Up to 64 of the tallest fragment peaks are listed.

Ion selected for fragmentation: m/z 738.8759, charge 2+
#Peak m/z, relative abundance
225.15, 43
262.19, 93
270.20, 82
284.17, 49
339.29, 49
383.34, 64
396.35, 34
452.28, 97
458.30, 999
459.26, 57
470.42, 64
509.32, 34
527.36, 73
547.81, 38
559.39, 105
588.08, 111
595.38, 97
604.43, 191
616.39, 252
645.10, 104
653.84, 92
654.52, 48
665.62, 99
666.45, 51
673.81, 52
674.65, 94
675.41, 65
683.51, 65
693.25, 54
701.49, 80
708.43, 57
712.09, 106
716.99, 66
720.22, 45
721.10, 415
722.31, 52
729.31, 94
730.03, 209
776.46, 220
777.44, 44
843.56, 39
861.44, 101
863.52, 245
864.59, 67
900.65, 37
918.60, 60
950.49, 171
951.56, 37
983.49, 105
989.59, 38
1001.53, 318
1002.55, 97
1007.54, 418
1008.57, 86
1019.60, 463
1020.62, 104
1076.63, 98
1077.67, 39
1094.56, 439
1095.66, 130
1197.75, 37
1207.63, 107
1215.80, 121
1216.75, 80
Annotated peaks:
  458.30 y4
  1019.60 b11
  1094.56 y11
  1007.54 y10
  1001.53 b11-18
  616.39 y6
  863.52 y8
  776.46 y7
  730.03 prec-18(2+)
  604.43 y12(2+)
  950.49 y9
  1095.66 y11 13C
  1215.80 b13
  1207.63 y12
  559.39 y5
  645.10 y13-18(2+)
  1020.62 b11 13C
  861.44 b9
  1076.63 y11-18
  452.28 b5-18
  1002.55 b11-18 13C
  595.38 y12-18(2+)
  262.19 y2
  653.84 y13(2+)
  1008.57 y10 13C
  270.20 b3
  701.49 b8
  1216.75 b13 13C
  527.36 b6
  864.59 y8 13C
  683.51 b8-18
  383.34 b4
  470.42 b5
  918.60 b10
  459.26 y4 13C
  777.44 y7 13C
  1077.67 y11-18 13C
  843.56 b9-18
  547.81 y11(2+)
  989.59 y10-18
  1197.75 b13-18
  951.56 y9 13C
  509.32 b6-18
Likeliest peptide: VAVLSGSSC(cam)GTPVSR (99%)
Formula: C60H105N19O22S
Monoisotopic mass: 1475.7402 Da
Precursor error: -2.0 ppm
Explained intensity: 79%
Backbone bonds with an ion: 11 of 14
Protein match: Peptidyl-prolyl cis-trans isomerase (Tb07.28B13.640, Q57WF8)
Protein positions: 174-188
Precursor neutral mass: 1475.737 Da
Residues whose order the peaks leave open: V1-A2, P12-V13, S14-R15

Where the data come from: The sample derives from Trypanosoma brucei brucei TREU927. Experimental condition: strain: TREU927; material: affinity-purified mitoribosomal small subunit assembly intermediate. Digestion protease: trypsin. Acquired on LTQ Orbitrap Elite. Fragment m/z values are accurate only to about 0.5.